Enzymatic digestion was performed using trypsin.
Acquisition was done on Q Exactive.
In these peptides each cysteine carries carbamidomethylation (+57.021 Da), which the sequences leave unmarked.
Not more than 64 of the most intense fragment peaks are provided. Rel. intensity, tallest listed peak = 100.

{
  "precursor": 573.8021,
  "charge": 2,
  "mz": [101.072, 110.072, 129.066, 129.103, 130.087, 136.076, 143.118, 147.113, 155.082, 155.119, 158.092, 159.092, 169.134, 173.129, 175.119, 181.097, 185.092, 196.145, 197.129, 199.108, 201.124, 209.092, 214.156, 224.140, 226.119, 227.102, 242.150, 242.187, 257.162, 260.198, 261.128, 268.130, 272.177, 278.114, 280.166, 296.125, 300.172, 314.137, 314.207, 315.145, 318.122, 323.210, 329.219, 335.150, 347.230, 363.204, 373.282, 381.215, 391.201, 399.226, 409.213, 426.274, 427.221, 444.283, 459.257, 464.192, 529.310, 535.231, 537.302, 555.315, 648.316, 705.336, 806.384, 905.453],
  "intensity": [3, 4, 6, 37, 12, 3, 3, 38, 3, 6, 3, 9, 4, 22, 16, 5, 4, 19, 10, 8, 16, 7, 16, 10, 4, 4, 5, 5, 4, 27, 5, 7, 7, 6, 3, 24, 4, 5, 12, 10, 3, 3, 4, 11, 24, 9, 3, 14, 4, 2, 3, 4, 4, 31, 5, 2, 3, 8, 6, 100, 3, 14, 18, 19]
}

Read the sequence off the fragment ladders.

Since the precursor at m/z 573.8021 has charge 2+, its neutral mass is 1145.590 Da.

y ions, from the C-terminus, starting at water plus a proton (19.018):
y1 175.119: +156.101 = R
y2 335.150: +160.031 = C(+57.02)
y3 464.192: +129.042 = E
y4 535.231: +71.039 = A
y5 648.316: +113.085 = L/I
y6 705.336: +57.020 = G
y7 806.384: +101.048 = T
y8 905.453: +99.069 = V
From the last y ion to the intact peptide (MH+): 241.14 = maybe L/I + Q; order not shown

From these steps alone: [241.14]VTGLAECR. Leu and Ile weigh the same, so both are written L.

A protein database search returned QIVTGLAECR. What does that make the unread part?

Gap 241.14 -> QI (241.143)
Whole peptide: calculated 1145.586 Da, measured 1145.590.

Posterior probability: 99%
Peak assignments: y8 905.453 | y7 806.384 | a2 214.156 | y1 175.119 | y6 705.336 | y2 335.150 | b2-H2O 224.140 | y4 535.231 | b2 242.150 | y2-NH3 318.122 | y1-NH3 158.092 | a1 101.072 | b3-H2O 323.210 | y5 648.316 | y3 464.192